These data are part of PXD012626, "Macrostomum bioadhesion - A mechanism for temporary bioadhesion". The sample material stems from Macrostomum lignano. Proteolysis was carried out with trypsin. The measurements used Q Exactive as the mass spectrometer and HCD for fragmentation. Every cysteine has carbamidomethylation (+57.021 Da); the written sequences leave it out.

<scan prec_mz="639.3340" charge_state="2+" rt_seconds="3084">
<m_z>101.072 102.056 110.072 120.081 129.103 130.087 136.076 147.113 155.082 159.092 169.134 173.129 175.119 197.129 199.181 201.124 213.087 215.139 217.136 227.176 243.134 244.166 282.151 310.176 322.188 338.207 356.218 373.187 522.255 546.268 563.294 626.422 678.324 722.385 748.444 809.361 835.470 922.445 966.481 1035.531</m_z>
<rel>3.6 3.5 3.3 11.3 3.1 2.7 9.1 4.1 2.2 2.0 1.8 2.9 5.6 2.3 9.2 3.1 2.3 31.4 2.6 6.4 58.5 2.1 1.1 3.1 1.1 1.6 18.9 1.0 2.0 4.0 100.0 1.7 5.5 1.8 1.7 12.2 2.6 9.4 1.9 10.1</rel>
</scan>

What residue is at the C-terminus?
R, that is, arginine.

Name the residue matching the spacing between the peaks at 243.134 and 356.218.
The gap is 113.084, which matches leucine or isoleucine (L/I), residue mass 113.084.

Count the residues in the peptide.
It has 11 residues.

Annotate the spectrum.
{"imm E": 102.056, "imm F": 120.081, "internal PG": 155.082, "y_1": 175.119, "internal LL-CO": 199.181, "internal DP": 213.087, "a_2": 215.139, "internal LL": 227.176, "b_2": 243.134, "y_5^2": 282.151, "y_2": 322.188, "b_3-H2O": 338.207, "b_3": 356.218, "y_5-NH3": 546.268, "y_5": 563.294, "y_6": 678.324, "y_7": 809.361, "y_8": 922.445, "y_9": 1035.531}

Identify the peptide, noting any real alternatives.
IELLMDPGSFR
Match confidence: secure, 99%

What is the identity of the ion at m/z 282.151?
m/z 282.151 is due to y_5^2, that is, the last 5 residues (PGSFR), charge 2+.